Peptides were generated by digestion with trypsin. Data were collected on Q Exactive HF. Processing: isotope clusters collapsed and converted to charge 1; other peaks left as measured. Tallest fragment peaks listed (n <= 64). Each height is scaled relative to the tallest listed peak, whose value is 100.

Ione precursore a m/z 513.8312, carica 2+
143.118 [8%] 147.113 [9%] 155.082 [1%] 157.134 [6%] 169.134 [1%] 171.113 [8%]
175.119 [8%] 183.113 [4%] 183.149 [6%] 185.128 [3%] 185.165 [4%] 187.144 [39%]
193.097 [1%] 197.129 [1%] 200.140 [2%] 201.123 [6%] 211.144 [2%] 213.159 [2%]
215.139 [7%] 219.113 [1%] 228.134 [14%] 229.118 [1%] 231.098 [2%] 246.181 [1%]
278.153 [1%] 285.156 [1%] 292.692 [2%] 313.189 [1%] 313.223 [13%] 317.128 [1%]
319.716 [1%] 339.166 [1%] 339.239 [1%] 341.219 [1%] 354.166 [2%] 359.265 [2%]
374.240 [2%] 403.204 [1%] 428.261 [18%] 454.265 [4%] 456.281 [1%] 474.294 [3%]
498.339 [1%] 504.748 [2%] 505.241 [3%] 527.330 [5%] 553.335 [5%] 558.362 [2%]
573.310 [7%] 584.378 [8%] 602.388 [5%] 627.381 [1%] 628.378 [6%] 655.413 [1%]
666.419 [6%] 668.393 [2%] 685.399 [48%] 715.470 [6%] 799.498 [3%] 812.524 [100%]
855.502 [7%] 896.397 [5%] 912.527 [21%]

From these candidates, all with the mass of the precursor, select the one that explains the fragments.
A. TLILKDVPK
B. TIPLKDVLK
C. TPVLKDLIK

B, which is TIPLKDVLK.

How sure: 99%
Marked peaks: 147.11 (y1), 183.15 (int IP-CO), 185.17 (int VL-CO), 187.14 (a2), 197.13 (b2-H2O), 211.14 (int IP), 213.16 (int VL), 215.14 (b2), 292.69 (y5-H2O++), 339.24 (int PLK), 359.27 (y3), 454.27 (int PLKD), 456.28 (y4-H2O), 474.29 (y4), 553.34 (int PLKDV), 584.38 (y5-H2O), 602.39 (y5), 666.42 (int PLKDVL), 668.39 (b6), 715.47 (y6), 812.52 (y7)